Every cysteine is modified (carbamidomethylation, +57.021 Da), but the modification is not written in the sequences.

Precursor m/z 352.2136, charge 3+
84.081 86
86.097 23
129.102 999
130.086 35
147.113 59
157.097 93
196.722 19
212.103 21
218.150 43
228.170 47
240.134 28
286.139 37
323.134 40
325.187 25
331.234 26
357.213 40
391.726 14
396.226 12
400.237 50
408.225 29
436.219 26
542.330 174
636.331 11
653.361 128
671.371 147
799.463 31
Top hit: GVVKEPNLAK (very strong, 99%)
Molecular formula: C47H83N13O14
Share of listed intensity explained: 92%
Backbone bonds with an ion: 7 of 9
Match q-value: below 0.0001
Species: Sordaria macrospora
Order not shown by the fragments: G1-V2, P6-N7
Assigned peaks: 84.08 K-NH3 immonium; 86.10 L/I immonium; 129.10 a2; 130.09 y1-NH3; 147.11 y1; 157.10 b2; 212.10 int(PN); 218.15 y2; 228.17 a3; 325.19 int(PNL); 331.23 y3; 357.21 int(VKE); 391.73 y7-NH3²⁺; 396.23 int(PNLA); 400.24 y7²⁺; 542.33 y5; 653.36 y6-H2O; 671.37 y6; 799.46 y7

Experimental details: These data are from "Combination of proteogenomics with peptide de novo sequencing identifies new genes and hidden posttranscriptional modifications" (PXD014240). Sample: Sordaria macrospora. Recorded for this sample: strain: R19027 (wild type); genotype: wild type; genome: PRJNA391581; material: mycelium; time: 7 days; medium: BMM liquid medium; method: trypsin digestion, pH 8. Cleaved with trypsin.